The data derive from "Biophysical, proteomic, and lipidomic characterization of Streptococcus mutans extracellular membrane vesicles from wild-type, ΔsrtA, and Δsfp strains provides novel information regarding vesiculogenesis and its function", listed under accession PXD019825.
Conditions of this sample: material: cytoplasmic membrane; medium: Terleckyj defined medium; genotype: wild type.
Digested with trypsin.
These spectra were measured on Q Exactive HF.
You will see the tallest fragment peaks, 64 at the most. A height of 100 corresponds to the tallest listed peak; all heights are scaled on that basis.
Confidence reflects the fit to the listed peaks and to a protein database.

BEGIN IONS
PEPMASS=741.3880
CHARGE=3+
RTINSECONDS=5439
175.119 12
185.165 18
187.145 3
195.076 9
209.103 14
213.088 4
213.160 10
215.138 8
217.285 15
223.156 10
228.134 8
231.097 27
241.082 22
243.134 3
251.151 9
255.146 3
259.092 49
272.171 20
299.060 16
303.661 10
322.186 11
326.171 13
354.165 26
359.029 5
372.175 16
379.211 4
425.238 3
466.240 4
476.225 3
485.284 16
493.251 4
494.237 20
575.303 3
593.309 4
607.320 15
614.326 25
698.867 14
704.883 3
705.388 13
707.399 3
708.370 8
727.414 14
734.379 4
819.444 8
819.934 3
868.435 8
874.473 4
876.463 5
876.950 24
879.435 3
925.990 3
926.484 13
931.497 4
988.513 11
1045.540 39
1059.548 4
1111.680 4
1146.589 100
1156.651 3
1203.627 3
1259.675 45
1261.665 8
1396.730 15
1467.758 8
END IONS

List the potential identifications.
EELVNGIAHITGGGFIENVPR
Confidence: 0.99

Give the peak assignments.
* 1146.589 = y11
* 259.092 = b2
* 1259.675 = y12
* 1045.540 = y10
* 231.097 = a2
* 354.165 = b3-H2O
* 614.326 = y5
* 241.082 = b2-H2O
* 272.171 = y2
* 185.165 = internal LV-CO
* 485.284 = y4
* 372.175 = b3
* 1396.730 = y13
* 698.867 = y13++
* 727.414 = y6
* 209.103 = internal AH
* 175.119 = y1
* 988.513 = y9
* 322.186 = internal IAH
* 223.156 = internal HI-CO
* 213.160 = internal LV
* 251.151 = internal HI
* 819.444 = y16++
* 215.138 = internal IT
* 1467.758 = y14
* 876.463 = y17++
* 931.497 = y8
* 734.379 = y14++
* 874.473 = y7
* 379.211 = internal GIAH
* 1059.548 = b10-NH3
* 243.134 = internal EL
* 187.145 = internal IT-CO
* 255.146 = y2-NH3
* 925.990 = y18++

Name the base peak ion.
m/z 1146.589 is due to y11, that is, the last 11 residues (TGGGFIENVPR), charge 1+.

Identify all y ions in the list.
y1, y2, y4, y5, y6, y7, y8, y9, y10, y11, y12, y13, y14, y16, y17 and y18.

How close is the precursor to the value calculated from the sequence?
The expected m/z is 741.3903, making the error -3.1 ppm.